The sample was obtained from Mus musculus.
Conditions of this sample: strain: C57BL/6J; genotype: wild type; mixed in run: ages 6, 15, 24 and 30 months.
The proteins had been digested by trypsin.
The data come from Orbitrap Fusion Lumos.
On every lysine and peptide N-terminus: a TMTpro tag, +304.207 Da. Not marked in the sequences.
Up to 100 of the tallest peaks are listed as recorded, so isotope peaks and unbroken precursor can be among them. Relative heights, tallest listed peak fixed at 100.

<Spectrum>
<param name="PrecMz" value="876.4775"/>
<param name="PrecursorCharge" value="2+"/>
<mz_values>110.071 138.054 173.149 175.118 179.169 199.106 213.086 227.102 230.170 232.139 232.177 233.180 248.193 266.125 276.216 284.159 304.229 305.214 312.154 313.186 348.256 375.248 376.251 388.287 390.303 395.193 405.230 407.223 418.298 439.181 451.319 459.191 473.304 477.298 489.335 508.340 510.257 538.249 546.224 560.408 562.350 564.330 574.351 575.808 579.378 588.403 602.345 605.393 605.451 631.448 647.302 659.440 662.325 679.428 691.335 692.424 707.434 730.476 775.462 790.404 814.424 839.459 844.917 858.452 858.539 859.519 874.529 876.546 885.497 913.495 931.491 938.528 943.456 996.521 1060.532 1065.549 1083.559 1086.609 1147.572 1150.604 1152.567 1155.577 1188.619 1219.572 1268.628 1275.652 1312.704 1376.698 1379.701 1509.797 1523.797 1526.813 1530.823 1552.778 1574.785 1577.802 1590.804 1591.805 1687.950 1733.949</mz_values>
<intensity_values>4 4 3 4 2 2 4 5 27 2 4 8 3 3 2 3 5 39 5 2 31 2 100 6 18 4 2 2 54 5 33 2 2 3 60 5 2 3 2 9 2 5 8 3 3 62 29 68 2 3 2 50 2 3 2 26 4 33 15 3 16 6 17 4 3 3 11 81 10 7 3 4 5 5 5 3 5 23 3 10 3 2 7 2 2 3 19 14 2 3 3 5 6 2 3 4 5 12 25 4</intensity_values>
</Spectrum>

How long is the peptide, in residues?
Length: 11 residues.

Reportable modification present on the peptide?
Yes, it carries oxidation on M7.

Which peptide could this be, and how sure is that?
APEPDVM(+15.99)SPGK
Confidence: 0.99
Runners-up: none in contention

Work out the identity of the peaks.
mz,ion
305.214,cleaved tag
312.154,internal-PDV
348.256,a1
376.251,b1
439.181,internal-PEPD
451.319,y1
459.191,internal-PDVM(+15.99)
473.304,b2
508.340,y2
538.249,internal-PEPDV
546.224,internal-PDVM(+15.99)S
574.351,a3
575.808,y8^2
602.345,b3
605.393,y3
692.424,y4
775.462,y5-CH4SO
814.424,b5
839.459,y5
874.529,y6-CH4SO
885.497,a6
913.495,b6
938.528,y6
1060.532,b7
1083.559,b8-CH4SO
1086.609,y8-CH4SO
1150.604,y8
1312.704,y10-CH4SO
1376.698,y10

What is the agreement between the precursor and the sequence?
Error in ppm: -0.9 (calculated m/z 876.4783).

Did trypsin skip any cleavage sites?
Zero.

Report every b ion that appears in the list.
b1, b2, b3, b5, b6 and b7.

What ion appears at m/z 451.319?
m/z 451.319: y1, the last residue (K), charge 1+.